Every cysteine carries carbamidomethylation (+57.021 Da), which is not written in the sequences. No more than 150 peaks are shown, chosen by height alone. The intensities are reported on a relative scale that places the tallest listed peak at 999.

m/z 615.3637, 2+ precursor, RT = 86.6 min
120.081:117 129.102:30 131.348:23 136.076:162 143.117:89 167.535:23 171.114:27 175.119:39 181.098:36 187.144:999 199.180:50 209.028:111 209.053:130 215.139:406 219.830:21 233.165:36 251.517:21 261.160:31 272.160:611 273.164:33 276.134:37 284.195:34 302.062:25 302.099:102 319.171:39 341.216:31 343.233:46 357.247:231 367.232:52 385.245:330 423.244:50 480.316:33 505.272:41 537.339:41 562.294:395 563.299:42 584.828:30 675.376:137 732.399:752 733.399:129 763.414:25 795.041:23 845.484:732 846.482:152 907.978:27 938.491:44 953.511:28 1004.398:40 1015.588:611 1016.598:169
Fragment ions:
- 175.119: y1 +R
- 319.171: y3 +GS
- 505.272: y5 +SV
- 562.294: y6 +G
- 675.376: y7 +L
- 732.399: y8 +G
- 845.484: y9 +I
- 423.244: y9²⁺
- 1015.588: y11 +GI
- 215.139: b2 +TI
- 272.160: b3 +G
- 385.245: b4 +I
- 367.232: b4-H2O
- 480.316: b5-H2O
- 537.339: b6-H2O
- 187.144: a2
- 357.247: a4
- 143.117: internal-IG-CO
- 171.114: internal-IG
- 284.195: internal-IGI
- 341.216: internal-GIIG
- 273.164: b3 13C
- 563.299: y6 13C
- 733.399: y8 13C
- 846.482: y9 13C
- 1016.598: y11 13C
Top candidate: TIGIIGLGSVGSR - confident, 99%
Modified residues: none
Molecular formula: C53H96N16O17
Monoisotopic mass: 1228.7139 Da
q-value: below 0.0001
From protein: D-3-phosphoglycerate dehydrogenase (BSQ49_11115, A0A3Q8CDC4)
Position in protein: 136-148
Organism: Liquorilactobacillus hordei
Precursor neutral mass: 1228.713 Da
Order not fixed by the main ion series: T1-I2, S9-V10, G11-S12

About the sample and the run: The digestion used trypsin. Spectra were acquired by HCD fragmentation; the instrument was Q Exactive HF.